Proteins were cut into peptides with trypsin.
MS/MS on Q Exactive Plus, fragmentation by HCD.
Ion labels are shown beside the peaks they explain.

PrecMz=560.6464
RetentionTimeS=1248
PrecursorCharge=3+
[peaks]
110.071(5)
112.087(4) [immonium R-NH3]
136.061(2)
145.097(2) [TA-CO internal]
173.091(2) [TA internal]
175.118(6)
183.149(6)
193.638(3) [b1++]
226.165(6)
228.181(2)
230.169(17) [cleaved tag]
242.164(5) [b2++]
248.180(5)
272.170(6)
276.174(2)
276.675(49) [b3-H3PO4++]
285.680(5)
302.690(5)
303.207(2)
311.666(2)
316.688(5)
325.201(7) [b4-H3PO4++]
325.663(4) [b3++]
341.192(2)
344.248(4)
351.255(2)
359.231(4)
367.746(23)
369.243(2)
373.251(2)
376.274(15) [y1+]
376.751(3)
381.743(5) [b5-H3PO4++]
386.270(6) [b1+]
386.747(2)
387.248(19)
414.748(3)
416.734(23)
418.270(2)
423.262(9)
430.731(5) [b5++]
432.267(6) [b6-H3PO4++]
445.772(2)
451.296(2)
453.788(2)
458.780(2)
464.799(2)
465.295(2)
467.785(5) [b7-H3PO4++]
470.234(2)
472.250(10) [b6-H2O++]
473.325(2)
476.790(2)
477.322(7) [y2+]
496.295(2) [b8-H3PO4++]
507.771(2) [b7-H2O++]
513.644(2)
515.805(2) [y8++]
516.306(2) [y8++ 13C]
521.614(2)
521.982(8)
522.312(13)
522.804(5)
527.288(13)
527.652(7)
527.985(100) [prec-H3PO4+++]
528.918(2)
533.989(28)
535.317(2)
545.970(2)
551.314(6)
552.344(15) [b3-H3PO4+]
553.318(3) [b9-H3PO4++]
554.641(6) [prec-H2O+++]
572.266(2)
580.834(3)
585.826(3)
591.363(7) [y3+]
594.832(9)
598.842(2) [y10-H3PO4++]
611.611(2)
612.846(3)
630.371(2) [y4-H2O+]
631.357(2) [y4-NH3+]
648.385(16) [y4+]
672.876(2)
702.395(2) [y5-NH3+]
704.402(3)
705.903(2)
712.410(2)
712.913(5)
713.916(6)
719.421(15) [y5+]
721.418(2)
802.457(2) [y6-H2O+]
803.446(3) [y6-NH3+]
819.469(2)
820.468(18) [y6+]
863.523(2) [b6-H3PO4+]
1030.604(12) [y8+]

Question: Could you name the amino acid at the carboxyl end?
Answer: The residue is lysine (K).

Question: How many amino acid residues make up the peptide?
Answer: It contains 11 residues.

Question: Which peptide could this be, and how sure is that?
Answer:
- [TMT6plex]-RPS[Phospho]PITAGNTK[TMT6plex] (0.99)